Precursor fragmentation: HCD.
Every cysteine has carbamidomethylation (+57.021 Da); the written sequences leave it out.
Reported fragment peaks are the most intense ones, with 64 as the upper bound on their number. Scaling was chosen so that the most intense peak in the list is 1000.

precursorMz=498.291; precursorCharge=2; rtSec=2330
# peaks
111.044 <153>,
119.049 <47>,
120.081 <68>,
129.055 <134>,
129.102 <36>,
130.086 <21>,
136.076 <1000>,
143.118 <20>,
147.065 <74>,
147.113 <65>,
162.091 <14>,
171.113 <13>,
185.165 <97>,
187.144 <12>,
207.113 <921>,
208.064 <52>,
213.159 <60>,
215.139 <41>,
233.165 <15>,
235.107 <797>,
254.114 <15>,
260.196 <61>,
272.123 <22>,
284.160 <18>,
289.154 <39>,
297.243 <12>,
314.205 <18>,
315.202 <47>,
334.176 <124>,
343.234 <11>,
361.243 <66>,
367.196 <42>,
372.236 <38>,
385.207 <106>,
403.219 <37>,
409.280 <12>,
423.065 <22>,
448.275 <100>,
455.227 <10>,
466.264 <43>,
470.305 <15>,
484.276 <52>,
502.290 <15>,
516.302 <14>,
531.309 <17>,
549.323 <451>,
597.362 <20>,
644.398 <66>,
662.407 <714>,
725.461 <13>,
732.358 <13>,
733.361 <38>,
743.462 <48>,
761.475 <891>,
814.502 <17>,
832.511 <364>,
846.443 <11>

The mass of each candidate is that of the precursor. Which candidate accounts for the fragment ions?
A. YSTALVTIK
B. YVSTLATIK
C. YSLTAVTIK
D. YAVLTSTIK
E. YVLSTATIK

D: YAVLTSTIK. The counts of b and y ions that match are 4 for A, 4 for B, 4 for C, 10 for D and 4 for E.

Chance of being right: 99%
Explained peaks: y1+ 147.11; y2+ 260.20; y3+ 361.24; y4+ 448.28; y5+ 549.32; y6+ 662.41; y7+ 761.48; y8+ 832.51; b2+ 235.11; b3+ 334.18; y1-H2O+ 129.10; y1-NH3+ 130.09; y3-H2O+ 343.23; y5-H2O+ 531.31; y6-H2O+ 644.40; y7-H2O+ 743.46; y7-H2O++ 372.24; y8-H2O+ 814.50; a2+ 207.11; internal AV-CO 143.12; internal AV 171.11; internal VL-CO 185.17; internal LT-CO 187.14; internal VL 213.16; internal LT 215.14; internal VLT 314.21; internal LTST 403.22; Imm-Y 136.08